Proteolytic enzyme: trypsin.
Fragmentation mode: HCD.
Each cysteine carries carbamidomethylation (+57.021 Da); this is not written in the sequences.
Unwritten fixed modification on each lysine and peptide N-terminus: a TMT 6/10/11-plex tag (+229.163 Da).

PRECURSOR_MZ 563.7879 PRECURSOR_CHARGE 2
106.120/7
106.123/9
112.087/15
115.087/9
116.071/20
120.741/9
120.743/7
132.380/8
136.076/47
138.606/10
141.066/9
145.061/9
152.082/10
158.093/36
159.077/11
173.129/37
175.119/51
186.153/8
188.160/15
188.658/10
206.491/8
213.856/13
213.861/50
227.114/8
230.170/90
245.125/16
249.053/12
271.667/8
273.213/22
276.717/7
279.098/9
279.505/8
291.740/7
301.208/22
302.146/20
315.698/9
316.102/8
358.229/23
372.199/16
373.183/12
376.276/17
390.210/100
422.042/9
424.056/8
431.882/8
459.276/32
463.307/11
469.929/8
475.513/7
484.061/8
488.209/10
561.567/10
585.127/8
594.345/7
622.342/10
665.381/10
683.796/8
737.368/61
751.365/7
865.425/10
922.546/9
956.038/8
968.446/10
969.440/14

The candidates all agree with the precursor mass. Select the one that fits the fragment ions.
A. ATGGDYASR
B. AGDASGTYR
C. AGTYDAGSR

The answer is AGTYDAGSR, option C.

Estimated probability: 99%
Ion assignments:
ion	m/z
immonium R-NH3	112.087
immonium Y	136.076
internal-GT-H2O	141.066
internal-GS	145.061
y(1)-NH3	158.093
internal-GT	159.077
y(1)	175.119
tag ion	230.170
y(2)-NH3	245.125
a(1)	273.213
internal-YD	279.098
b(1)	301.208
y(3)-NH3	302.146
b(2)	358.229
y(4)-H2O	372.199
y(4)-NH3	373.183
y(4)	390.210
b(3)	459.276
y(5)-NH3	488.209
a(4)	594.345
b(4)	622.342
b(5)	737.368
b(7)	865.425